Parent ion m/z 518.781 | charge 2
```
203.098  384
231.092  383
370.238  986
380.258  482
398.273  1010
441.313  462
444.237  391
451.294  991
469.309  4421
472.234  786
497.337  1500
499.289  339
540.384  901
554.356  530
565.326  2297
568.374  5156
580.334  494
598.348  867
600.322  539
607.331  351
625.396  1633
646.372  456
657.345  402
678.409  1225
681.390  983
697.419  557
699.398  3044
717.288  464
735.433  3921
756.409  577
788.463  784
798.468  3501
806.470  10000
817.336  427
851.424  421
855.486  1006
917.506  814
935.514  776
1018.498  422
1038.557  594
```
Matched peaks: 565.326 = y5 | 678.409 = y6 +L | 735.433 = y7 +G | 806.470 = y8 +A | 935.514 = y9 +E | 231.092 = b2 +TE | 472.234 = b5 +AGL | 600.322 = b6 +K | 699.398 = b7 +V | 798.468 = b8 +V | 855.486 = b9 +G | 917.506 = y9-H2O | 681.390 = b7-H2O | 203.098 = a2 | 444.237 = a5 | 370.238 = AGLK internal | 398.273 = GLKV internal
Putative peptide: TEAGLKVVGY (confidence 0.99)
Elemental formula: C47H77N11O15 | Calculated monoisotopic mass: 1035.5601 Da | Share of listed intensity explained: 58% | Bond coverage: 9 of 9 | Measured neutral mass: 1035.547 Da | Stretches of unproven order: none

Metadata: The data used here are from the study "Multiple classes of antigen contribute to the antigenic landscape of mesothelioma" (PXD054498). Biological source: Homo sapiens. Sample details: material: pleural effusion cells; clinical group: epithelioid malignant pleural mesothelioma; extract: HLA class I peptides (W6/32 immunoprecipitation). The peptides went into the measurement without being digested by a protease. Data were collected on Bruker Daltonics timsTOF series.